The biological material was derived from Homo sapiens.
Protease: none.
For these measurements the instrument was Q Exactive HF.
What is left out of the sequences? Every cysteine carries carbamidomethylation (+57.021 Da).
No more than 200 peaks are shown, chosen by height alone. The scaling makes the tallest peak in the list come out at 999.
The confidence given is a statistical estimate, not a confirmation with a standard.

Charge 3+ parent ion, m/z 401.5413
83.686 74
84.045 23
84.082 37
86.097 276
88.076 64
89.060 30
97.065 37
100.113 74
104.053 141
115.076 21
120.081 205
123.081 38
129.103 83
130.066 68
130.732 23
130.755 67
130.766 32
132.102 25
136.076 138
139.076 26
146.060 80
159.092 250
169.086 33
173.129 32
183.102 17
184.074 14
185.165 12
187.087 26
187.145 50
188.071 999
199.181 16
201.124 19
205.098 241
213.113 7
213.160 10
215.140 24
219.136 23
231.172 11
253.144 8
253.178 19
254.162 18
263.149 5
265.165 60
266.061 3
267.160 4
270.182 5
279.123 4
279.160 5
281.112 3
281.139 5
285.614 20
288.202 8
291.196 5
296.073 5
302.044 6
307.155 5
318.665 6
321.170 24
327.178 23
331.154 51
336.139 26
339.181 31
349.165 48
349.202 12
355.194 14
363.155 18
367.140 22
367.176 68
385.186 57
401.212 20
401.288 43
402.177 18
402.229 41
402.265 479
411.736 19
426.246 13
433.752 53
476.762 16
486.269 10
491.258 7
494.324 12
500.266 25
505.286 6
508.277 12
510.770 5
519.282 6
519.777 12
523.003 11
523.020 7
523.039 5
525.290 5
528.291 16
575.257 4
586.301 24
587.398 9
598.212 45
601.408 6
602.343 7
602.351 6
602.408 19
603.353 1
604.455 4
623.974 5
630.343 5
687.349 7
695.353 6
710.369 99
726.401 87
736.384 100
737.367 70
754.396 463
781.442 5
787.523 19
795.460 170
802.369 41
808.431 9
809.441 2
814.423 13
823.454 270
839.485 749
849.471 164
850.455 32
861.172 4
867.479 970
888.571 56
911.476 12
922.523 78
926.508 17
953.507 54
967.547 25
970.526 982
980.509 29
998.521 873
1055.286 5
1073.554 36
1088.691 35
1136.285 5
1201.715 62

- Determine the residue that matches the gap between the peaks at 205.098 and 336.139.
  Gap 131.041: methionine (M), residue mass 131.040.

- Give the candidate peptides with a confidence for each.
  RPDRQTLMW
Conf.: 0.99
Other contenders: n/a

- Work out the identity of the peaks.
  immonium Q-NH3 (84.05); immonium L/I (86.10); immonium M (104.05); immonium W (159.09); y1-H2O (187.09); y1 (205.10); b2 (254.16); b4++ (263.15); b5-NH3++ (318.67); b5++ (327.18); y2 (336.14); b4 (525.29); a6 (726.40); b6-H2O (736.38); b6-NH3 (737.37); b6 (754.40); a7 (839.49); b7-H2O (849.47); b7-NH3 (850.46); b7 (867.48); a8 (970.53); b8-H2O (980.51); b8 (998.52)

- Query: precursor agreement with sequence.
  The m/z should be 401.5415 in theory, so the error is -0.4 ppm.

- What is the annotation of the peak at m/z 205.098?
  m/z 205.098 represents y1, namely the last residue (W), charge 1+.

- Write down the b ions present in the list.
  b2, b4, b5, b6, b7 and b8.

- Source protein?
  Probable ATP-dependent RNA helicase DDX5 (DDX5, P17844), residues 270 to 278 (shared; other genes: 1).